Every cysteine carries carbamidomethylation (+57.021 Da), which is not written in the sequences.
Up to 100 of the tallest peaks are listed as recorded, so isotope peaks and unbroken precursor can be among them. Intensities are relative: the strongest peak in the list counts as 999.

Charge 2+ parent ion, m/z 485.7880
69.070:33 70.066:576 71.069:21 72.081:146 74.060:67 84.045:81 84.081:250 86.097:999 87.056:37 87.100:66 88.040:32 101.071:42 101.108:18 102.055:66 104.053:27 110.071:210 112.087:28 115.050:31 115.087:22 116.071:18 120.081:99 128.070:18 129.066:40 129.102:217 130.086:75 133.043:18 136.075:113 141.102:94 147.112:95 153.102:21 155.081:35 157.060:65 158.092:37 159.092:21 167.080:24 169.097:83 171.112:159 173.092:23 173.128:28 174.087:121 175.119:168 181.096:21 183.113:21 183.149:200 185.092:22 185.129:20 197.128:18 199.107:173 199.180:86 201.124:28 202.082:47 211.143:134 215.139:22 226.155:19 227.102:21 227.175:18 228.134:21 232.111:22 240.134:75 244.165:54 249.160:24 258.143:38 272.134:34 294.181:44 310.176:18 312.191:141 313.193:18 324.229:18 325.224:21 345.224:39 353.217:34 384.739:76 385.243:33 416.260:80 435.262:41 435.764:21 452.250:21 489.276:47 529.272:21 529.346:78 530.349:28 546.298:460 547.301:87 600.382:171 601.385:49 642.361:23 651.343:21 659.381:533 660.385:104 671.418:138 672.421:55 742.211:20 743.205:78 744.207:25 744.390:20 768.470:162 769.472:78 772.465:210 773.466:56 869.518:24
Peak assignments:
175.119: y1 +R
489.276: y4 +SIN
546.298: y5 +G
659.381: y6 +I
772.465: y7 +I
869.518: y8 +P
435.262: y8^2+
199.107: b2 +TP
312.191: b3 +I
158.092: y1-17
272.134: y2-17
529.272: y5-17
642.361: y6-17
181.096: b2-18
294.181: b3-18
74.060: a1
171.112: a2
173.128: internal SI-28
183.113: internal SI-18
183.149: internal PI-28
199.180: internal II-28
201.124: internal SI
211.143: internal PI
227.175: internal II
228.134: internal IN
240.134: internal IGS-18
258.143: internal IGS
324.229: internal PII
70.066: P immonium
86.097: L/I immonium
87.056: N immonium
112.087: R-17 immonium
71.069: P immonium isotope
87.100: L/I immonium isotope
313.193: b3 isotope
435.764: y8^2+ isotope
547.301: y5 isotope
660.385: y6 isotope
773.466: y7 isotope
Best candidate: TPIIGSINR
Reliability: very strong, 99%
Molecular formula: C42H75N13O13 | Monoisotopic mass: 969.5607 Da | Mass error: +0.7 ppm | Matched intensity: 57% | Backbone bonds with an ion: 6 of 8 | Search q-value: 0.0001 | Measured neutral mass: 969.561 Da | Order not shown by the fragments: S6-N8

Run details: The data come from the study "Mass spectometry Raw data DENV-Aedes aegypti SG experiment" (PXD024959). Species in the dataset: Aedes aegypti and Dengue virus. Protease for the digest: trypsin.